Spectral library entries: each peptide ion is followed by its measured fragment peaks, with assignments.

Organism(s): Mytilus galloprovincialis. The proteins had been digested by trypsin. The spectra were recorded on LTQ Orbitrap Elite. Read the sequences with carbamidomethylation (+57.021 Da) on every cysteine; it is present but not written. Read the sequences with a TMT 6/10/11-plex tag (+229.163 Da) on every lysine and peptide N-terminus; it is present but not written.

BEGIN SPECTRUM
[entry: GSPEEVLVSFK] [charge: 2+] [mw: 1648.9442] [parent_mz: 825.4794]
      m/z Rel. Int.       Ion
  110.069       9.6
  120.081       4.7 immonium F
  132.141       3.3
  136.076       4.1
  188.159       4.5
  227.103       5.4 internal PE
  229.167       3.2
  230.170      54.2 whole tag
  251.247      62.1
  255.261      75.1
  259.196       5.6     a(1)+
  261.268     100.0
  287.191      13.0     b(1)+
  346.228      20.7     a(2)+
  356.145       8.3 internal PEE
  374.223      21.6     b(2)+
  376.276      25.3     y(1)+
  443.178       4.4 internal SPEE
  455.212       4.8 internal PEEV
  504.333       3.8
  523.342      14.9     y(2)+
  542.248       3.6
  545.313       3.5
  572.323       6.5     a(4)+
  600.317       8.7     b(4)+
  610.376      36.4     y(3)+
  653.294       2.7
  658.398       2.9
  664.350       3.7
  665.408       2.9
  701.368      18.6     a(5)+
  709.444      20.1     y(4)+
  729.360      56.8     b(5)+
  754.480       3.3
  784.389       3.5
  787.437       2.7
  800.435       9.1     a(6)+
  821.517       2.9
  822.528      25.2     y(5)+
  827.434       3.1
  828.429      48.8     b(6)+
  913.515       9.8     a(7)+
  921.589       7.9     y(6)+
  940.516       3.0
  941.514      51.3     b(7)+
 1040.582      26.7     b(8)+
 1050.640       5.0     y(7)+
 1051.628       4.0
 1127.609       6.5     b(9)+
 1256.664       2.9 b(10)-H2O+
 1276.739      22.5     y(9)+
 1292.695       3.8
 1420.784       5.2
 1475.793       5.2
 1477.813       3.1
 1491.815       8.2
 1492.825      63.0
 1495.835       5.4
 1496.823       7.4
 1519.720       2.7
 1530.407       2.9
 1545.227       2.9
 1589.068       3.0
 1649.944      17.7     prec+
END SPECTRUM
Estimated confidence: near certain